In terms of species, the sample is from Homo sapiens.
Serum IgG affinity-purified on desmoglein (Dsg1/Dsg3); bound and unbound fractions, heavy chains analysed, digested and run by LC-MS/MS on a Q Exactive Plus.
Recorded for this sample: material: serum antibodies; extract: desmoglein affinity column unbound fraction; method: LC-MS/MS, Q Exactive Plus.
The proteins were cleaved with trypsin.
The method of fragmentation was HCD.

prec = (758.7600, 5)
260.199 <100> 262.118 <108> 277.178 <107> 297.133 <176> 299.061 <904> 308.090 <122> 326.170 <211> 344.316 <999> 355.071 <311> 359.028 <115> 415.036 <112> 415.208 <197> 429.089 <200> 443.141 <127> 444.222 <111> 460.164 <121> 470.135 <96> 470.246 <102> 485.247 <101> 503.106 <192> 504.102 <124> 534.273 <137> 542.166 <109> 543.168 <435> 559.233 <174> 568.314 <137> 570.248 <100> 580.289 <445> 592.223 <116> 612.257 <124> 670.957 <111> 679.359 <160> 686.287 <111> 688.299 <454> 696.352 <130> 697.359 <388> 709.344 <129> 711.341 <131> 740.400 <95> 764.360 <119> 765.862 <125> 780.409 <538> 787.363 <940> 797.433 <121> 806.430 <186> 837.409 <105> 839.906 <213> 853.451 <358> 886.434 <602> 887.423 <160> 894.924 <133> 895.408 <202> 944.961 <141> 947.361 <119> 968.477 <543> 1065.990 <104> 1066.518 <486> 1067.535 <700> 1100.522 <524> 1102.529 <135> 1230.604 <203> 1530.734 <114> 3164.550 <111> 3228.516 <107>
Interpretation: TPEVTC(+57.02)VVVDVSQEDPEVQ(+0.98)FNWYVDGVEVHNAK
Probability correct: 45%
Next best: TPEVTC(+57.02)VVVDVSQEDPEVQFNWYVDGVEVHNAK picked at isotope +1 (30%); TPEVTC(+57.02)VVVDVSQEDPEVQFN(+0.98)WYVDGVEVHNAK (10%); none of these (15%)
Species: Homo sapiens
Observed mass: 3788.764 Da
Labelled peaks (top candidate):
mz,ion
262.118,FN internal
326.170,PEV internal
460.164,SQED internal
534.273,y(10)(2+)
568.314,y(5)
679.359,y(6)-18
688.299,b(6)
697.359,y(6)
711.341,y(18)(3+)
765.862,y(13)(2+)
787.363,b(7)
853.451,y(8)
886.434,b(8)
894.924,y(15)-18(2+)
895.408,y(15)-17(2+)
944.961,y(16)-17(2+)
968.477,y(9)
1066.518,y(18)(2+)
1067.535,y(10)
1100.522,b(10)
1230.604,y(11)
1530.734,y(13)